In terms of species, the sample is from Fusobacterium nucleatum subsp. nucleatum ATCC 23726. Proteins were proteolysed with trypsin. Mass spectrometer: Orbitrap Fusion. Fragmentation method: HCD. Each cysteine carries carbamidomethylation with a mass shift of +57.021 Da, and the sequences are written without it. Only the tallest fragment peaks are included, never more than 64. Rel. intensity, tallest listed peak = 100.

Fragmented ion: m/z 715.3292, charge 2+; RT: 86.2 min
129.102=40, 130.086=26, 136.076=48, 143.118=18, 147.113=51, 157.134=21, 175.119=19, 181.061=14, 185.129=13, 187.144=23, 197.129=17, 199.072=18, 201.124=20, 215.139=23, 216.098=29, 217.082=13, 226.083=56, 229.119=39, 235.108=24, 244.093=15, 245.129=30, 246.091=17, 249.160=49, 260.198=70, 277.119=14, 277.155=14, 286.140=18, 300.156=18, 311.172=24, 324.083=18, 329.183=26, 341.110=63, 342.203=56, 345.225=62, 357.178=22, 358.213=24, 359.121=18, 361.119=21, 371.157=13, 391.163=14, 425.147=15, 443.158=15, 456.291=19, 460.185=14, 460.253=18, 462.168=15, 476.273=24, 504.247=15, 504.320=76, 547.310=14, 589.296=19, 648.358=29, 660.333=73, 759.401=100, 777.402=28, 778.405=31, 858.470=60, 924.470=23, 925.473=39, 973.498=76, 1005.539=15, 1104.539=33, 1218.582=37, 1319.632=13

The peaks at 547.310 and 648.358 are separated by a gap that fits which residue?
The peaks are 101.048 apart, matching threonine (T) with residue mass 101.048.

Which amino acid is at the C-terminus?
Lysine, written K.

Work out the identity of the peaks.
{"147.11": "y1 +K", "260.20": "y2 +I", "476.27": "y4 +SE", "547.31": "y5 +A", "648.36": "y6 +T", "777.40": "y7 +E", "924.47": "y8 +F", "244.09": "b2 +EN", "359.12": "b3 +D", "129.10": "y1-H2O", "130.09": "y1-NH3", "226.08": "b2-H2O", "341.11": "b3-H2O", "216.10": "a2"}

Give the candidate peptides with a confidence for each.
ENDFFETASEIK
Chance of being right: 0.99
Lower-ranked matches: -

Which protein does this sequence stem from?
Uncharacterized protein (HMPREF0397_1600, D5REG5), residues 37 to 48.

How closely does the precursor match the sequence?
Referenced to the computed m/z of 715.3277, the error is +2.1 ppm.

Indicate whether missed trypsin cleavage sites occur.
It has none.